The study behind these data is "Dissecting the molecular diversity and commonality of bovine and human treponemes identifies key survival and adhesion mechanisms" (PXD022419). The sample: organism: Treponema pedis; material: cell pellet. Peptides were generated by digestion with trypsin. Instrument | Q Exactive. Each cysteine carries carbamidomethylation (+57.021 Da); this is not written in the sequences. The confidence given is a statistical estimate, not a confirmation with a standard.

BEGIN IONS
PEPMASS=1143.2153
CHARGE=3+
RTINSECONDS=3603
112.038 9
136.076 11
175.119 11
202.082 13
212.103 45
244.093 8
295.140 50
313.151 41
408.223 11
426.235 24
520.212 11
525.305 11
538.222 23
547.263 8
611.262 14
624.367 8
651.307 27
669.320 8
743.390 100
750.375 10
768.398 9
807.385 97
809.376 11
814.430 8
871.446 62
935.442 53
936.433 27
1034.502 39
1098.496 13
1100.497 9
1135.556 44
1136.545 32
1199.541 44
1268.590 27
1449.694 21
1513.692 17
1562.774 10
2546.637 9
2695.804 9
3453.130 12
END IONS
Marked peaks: {"136.076": "imm(Y)", "175.119": "y1", "244.093": "b2", "313.151": "a3", "426.235": "int PNTI", "525.305": "int PNTIV", "538.222": "b5-H2O", "547.263": "y5-CH4SO", "611.262": "y5", "624.367": "int PNTIVV", "651.307": "b6-H2O", "669.320": "b6", "743.390": "y7-CH4SO", "750.375": "b7-H2O", "807.385": "y7", "871.446": "y9-CH4SO", "935.442": "y9", "1034.502": "y10-CH4SO", "1098.496": "y10", "1135.556": "y11-CH4SO", "1199.541": "y11"}
Hits:
- ENPNTIVVAGGDNYQGTAISNLTYGAPVSAM[Oxidation]MR (toss-up)
- ENPNTIVVAGGDNYQGTAISNLTYGAPVSAMM[Oxidation]R (toss-up)
Same sequence; the site is what is uncertain.
Precursor neutral mass: 3426.624 Da